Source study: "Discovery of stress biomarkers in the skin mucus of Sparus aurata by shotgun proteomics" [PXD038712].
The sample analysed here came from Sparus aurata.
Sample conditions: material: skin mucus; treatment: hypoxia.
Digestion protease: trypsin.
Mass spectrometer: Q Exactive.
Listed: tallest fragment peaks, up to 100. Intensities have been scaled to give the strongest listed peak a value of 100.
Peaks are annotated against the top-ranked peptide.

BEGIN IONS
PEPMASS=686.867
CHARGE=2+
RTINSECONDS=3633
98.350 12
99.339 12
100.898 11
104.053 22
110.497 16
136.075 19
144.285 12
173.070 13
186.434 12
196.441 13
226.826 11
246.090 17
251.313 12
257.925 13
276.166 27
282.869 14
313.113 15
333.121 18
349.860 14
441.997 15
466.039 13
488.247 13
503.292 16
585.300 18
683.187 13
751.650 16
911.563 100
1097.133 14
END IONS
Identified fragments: 503.292 y5; 911.563 y9; 246.090 b2 +MN; 333.121 b3 +S; 104.053 immonium M
Best hit: MNSEPVVIVSAAR
ID confidence: 0.90
Modifications: none
Elemental formula: C58H101N17O19S
Bonds covered: 4 of 12
Protein: Acetyl-CoA acetyltransferase 2 (ACAT2, A0A671V261)
Organism: Sparus aurata
Neutral mass: 1371.719 Da
Residues whose order the peaks leave open: M1-N2, P5-I8, V9-R13